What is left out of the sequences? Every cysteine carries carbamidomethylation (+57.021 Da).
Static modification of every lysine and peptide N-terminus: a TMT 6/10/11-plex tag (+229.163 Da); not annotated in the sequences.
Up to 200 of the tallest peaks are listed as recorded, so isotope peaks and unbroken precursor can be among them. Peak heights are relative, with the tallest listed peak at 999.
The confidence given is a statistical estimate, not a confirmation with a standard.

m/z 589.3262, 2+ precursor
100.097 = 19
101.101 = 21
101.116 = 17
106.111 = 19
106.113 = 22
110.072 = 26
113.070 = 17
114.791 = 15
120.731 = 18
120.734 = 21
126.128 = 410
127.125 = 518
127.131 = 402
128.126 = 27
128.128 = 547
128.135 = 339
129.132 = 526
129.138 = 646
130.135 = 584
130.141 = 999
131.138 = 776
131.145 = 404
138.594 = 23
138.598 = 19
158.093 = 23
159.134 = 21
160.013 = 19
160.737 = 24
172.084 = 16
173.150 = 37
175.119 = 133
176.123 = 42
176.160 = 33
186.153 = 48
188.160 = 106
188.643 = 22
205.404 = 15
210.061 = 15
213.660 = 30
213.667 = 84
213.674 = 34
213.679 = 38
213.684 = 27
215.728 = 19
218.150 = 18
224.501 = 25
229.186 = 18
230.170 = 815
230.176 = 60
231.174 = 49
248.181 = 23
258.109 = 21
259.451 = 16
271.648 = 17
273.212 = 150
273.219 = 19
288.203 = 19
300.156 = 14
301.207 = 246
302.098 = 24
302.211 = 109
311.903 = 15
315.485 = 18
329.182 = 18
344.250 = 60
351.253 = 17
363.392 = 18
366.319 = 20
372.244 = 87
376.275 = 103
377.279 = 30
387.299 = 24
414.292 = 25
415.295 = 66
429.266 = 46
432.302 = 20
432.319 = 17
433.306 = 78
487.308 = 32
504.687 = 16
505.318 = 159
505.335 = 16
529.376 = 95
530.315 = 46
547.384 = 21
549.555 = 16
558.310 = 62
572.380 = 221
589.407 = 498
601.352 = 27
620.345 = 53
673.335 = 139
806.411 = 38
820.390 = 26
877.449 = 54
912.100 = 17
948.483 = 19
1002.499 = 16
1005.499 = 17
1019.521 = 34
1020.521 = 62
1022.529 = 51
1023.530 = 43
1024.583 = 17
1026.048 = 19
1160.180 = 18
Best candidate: AAGEDEK
Confidence: firm
Backbone bonds with an ion: 6 of 6
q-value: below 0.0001
Observed mass: 1176.638 Da
Matched peaks:
- reporter, 130.141
- intact tag, 230.170
- reporter, 131.138
- reporter, 129.138
- reporter, 130.135
- reporter, 128.128
- reporter, 129.132
- reporter, 127.125
- reporter, 126.128
- reporter, 131.145
- reporter, 127.131
- reporter, 128.135
- b1, 301.207
- y2, 505.318
- a1, 273.212
- b5, 673.335
- b1 iso1, 302.211
- y1, 376.275
- b2, 372.244
- b4, 558.310
- a2, 344.250
- y6, 877.449
- y3, 620.345
- intact tag iso1, 231.174
- a4, 530.315
- b3, 429.266
- y5, 806.411
- y2-18, 487.308
- y1 iso1, 377.279
- reporter, 128.126
- int(GED), 302.098
- int(AGE), 258.109

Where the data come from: Organism: Drosophila melanogaster. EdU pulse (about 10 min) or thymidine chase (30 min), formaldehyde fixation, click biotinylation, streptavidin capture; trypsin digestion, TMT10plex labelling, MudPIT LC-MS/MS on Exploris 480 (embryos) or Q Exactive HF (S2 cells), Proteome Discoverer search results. Recorded for this sample: material: whole embryos; time: 3-5 h after egg laying (post-MZT); extract: iPOND streptavidin pull-down of EdU-labelled nascent chromatin; multiplexed conditions: EdU pulse and thymidine chase replicates. Digested with trypsin. Peptides were fragmented with HCD.